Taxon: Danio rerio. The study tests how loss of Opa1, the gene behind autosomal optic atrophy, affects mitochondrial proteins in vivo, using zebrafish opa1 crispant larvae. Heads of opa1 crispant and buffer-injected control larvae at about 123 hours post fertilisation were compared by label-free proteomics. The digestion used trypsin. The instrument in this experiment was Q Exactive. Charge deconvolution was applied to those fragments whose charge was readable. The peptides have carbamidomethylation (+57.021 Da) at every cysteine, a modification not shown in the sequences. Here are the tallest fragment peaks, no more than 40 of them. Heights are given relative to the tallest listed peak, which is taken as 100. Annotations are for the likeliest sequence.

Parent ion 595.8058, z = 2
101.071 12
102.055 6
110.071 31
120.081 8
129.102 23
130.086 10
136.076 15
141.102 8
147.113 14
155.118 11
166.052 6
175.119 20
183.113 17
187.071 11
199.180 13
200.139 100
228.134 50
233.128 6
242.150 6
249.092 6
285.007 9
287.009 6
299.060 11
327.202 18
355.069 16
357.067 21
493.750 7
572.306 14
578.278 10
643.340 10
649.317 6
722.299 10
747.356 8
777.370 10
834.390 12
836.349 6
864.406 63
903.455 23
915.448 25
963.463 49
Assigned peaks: y1 +K = 147.113, y5 = 578.278, y6 +A = 649.317, y8 +GA = 777.370, y9 +S = 864.406, b2 +NL = 228.134, b3 +V = 327.202, b10 = 915.448, y1-H2O = 129.102, y1-NH3 = 130.086, a2 = 200.139, imm. Q = 101.071, imm. E = 102.055
Putative peptide: NLVSGAASSQEK - almost certain
Modified residues: none | Calculated monoisotopic mass: 1189.5939 Da | Cleavages seen: 7 of 11 | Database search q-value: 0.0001 | Organism: Danio rerio | Residues the ladder does not order: N1-L2, G5-A6, S8-Q10